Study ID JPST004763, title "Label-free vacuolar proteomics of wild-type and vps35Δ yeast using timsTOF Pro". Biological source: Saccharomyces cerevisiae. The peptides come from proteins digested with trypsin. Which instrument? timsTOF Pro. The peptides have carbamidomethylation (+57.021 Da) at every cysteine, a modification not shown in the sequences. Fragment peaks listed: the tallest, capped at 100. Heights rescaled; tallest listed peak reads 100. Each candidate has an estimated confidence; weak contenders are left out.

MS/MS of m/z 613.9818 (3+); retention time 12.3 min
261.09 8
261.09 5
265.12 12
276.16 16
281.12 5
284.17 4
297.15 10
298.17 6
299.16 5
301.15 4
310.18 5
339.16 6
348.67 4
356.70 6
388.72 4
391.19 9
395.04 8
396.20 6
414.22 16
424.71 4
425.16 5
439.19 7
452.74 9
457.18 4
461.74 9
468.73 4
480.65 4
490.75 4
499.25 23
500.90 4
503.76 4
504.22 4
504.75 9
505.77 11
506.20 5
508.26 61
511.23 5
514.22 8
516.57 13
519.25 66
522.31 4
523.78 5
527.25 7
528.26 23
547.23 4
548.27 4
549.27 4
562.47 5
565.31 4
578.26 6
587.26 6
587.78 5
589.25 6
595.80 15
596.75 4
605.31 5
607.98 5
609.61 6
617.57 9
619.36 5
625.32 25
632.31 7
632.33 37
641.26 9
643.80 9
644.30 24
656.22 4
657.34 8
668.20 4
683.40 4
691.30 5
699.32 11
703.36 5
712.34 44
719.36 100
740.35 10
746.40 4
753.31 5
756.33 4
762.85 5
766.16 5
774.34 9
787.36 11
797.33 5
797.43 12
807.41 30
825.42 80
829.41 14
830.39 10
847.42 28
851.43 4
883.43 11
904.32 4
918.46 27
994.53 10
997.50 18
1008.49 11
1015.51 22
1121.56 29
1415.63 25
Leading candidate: LYHNPSLPAQSIQDTR
Certainty: confident
Bonds covered: 11 of 15
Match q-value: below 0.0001
From protein: Carboxylic acid transporter protein homolog (JEN1, P36035)
Protein positions: 56-71
Neutral mass: 1838.924 Da
Fragment ions: 276.16 -> y2+; 391.19 -> y3+; 519.25 -> y4+; 632.33 -> y5+; 719.36 -> y6+; 847.42 -> y7+; 918.46 -> y8+; 1015.51 -> y9+; 508.26 -> y9++; 414.22 -> b3+; 528.26 -> b4+; 712.34 -> b6+; 825.42 -> b7+; 461.74 -> b8++; 1121.56 -> b10+; 829.41 -> y7-H2O+; 830.39 -> y7-NH3+; 997.50 -> y9-H2O+; 499.25 -> y9-H2O++; 396.20 -> b3-H2O+; 511.23 -> b4-NH3+; 807.41 -> b7-H2O+; 452.74 -> b8-H2O++; 595.80 -> b11-H2O++; 607.98 -> prec-H2O+++; 297.15 -> int(PAQ); 298.17 -> int(PSL)